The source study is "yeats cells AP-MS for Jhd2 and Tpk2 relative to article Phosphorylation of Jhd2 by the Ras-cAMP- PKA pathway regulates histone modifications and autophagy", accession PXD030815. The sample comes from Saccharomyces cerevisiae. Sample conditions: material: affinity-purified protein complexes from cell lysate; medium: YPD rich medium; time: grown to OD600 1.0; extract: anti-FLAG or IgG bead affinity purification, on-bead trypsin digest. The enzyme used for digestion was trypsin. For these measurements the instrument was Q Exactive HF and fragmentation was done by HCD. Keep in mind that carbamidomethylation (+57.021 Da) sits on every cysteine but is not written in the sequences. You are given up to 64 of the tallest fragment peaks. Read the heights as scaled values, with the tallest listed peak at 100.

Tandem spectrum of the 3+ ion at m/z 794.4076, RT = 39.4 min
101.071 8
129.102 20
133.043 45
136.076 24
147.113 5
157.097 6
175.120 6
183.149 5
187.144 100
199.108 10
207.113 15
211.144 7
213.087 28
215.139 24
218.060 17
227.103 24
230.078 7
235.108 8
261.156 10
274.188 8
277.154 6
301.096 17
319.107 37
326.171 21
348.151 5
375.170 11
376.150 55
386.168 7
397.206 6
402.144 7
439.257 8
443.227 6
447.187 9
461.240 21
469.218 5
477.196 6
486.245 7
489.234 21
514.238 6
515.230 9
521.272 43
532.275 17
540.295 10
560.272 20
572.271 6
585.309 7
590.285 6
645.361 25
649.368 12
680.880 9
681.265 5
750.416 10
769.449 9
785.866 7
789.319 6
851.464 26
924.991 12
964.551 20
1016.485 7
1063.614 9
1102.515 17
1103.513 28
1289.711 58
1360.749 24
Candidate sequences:
- TLCGTPDYIAPEVITTKPYNK	0.99
Molecular formula: C107H169N25O34S
Theoretical neutral mass: 2380.1984 Da
Intensity explained: 74%
Protein match: cAMP-dependent protein kinase type 2 (TPK2, P06245)
Location: 224-244
Taxon: Saccharomyces cerevisiae
Measured neutral mass: 2380.201 Da
Specificity: one end was not made by the enzyme
Order not fixed by the main ion series: T1-L2, G4-T5, P6-I9, P11-E12, P18-Y19
Explained peaks: 129.102 (y1-H2O), 133.043 (immonium C(cam)), 136.076 (immonium Y), 147.113 (y1), 187.144 (a2), 199.108 (internal-TP), 213.087 (internal-PD), 215.139 (b2), 218.060 (internal-CG), 227.103 (internal-PE), 261.156 (y2), 277.154 (internal-YI), 301.096 (internal-CGT-H2O), 319.107 (internal-CGT), 326.171 (internal-PEV), 375.170 (b3), 376.150 (internal-PDY), 397.206 (internal-APEV), 439.257 (internal-PEVI), 477.196 (internal-TPDY), 489.234 (internal-PDYI), 515.230 (b5-H2O), 521.272 (y4), 560.272 (internal-PDYIA), 645.361 (y11++), 649.368 (y5), 680.880 (y12++), 750.416 (y6), 851.464 (y7), 924.991 (y16++), 964.551 (y8), 1063.614 (y9), 1289.711 (y11), 1360.749 (y12)